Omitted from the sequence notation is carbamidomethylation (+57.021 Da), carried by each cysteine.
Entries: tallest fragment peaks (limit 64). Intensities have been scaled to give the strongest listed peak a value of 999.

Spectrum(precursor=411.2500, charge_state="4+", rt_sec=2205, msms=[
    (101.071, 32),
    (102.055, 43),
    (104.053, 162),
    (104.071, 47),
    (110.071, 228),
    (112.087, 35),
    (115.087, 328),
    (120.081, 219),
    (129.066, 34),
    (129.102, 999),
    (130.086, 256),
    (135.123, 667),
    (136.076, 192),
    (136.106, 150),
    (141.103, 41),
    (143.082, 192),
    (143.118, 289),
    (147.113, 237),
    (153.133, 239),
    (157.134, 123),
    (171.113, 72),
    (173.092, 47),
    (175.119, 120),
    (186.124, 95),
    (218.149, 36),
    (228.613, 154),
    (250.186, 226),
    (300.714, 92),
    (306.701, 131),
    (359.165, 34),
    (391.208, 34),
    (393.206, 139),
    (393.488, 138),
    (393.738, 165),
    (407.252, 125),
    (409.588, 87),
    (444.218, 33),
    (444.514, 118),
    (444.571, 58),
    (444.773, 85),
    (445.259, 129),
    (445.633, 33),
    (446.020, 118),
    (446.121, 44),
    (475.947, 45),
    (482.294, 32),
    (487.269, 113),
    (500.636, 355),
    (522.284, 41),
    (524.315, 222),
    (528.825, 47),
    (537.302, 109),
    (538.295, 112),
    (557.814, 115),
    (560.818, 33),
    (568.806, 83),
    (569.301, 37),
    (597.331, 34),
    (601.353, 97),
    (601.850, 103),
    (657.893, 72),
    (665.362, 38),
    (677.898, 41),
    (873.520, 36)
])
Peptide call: AAGKLKAEGSEIRLAK
Probability correct: 0.90
Calculated monoisotopic mass: 1640.9574 Da | Mass error: +8.2 ppm | Share of listed intensity explained: 41% | Bonds covered: 9 of 15 | Protein: Protein disulfide-isomerase (P4HB, P07237) | Position in protein: 66-81 | Taxon: Homo sapiens | Neutral mass: 1640.971 Da | Order taken from the database: G3-K4, A7-E8, G9-E11, I12-L14
Fragment annotation: 147.113 [y1]; 218.149 [y2]; 300.714 [y5 2+]; 873.520 [y8]; 537.302 [y10 2+]; 601.353 [y11 2+]; 657.893 [y12 2+]; 500.636 [y14 3+]; 524.315 [y15 3+]; 393.488 [y15 4+]; 143.082 [b2]; 129.102 [y1-H2O]; 130.086 [y1-NH3]; 115.087 [a2]; 102.055 [imm(E)]; 112.087 [imm(R-NH3)]; 393.738 [y15 4+ iso1]; 601.850 [y11 2+ iso1]

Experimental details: The sample analysed here came from Homo sapiens. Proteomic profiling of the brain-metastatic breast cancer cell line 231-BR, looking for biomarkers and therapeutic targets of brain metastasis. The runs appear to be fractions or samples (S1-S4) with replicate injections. The sample was digested using trypsin. Method used for fragmentation: HCD.